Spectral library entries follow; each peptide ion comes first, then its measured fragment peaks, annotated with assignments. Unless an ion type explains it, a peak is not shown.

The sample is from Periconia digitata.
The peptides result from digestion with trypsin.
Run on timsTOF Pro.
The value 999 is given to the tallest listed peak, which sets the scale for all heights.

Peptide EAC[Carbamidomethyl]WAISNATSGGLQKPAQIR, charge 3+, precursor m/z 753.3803
BEGIN PEAKS
343.103 39 [b3-H2O+]
361.114 57 [b3+]
418.152 15 [internal AC[Carbamidomethyl]W]
519.202 35 [a4+]
529.185 90 [b4-H2O+]
547.197 48 [b4+]
584.344 64 [y5+]
590.232 40 [a5+]
600.222 105 [b5-H2O+]
618.232 114 [b5+]
712.443 21 [y6+]
731.313 111 [b6+]
812.443 26 [y16-NH3++]
840.499 24 [y7+]
1020.526 15 [y19-H2O++]
1154.664 28 [y11+]
1255.699 25 [y12+]
1326.738 119 [y13+]
1440.782 303 [y14+]
1527.812 999 [y15+]
1640.898 779 [y16+]
1711.934 807 [y17+]
1898.013 544 [y18+]
2058.053 300 [y19+]
END PEAKS
Est. probability: 99%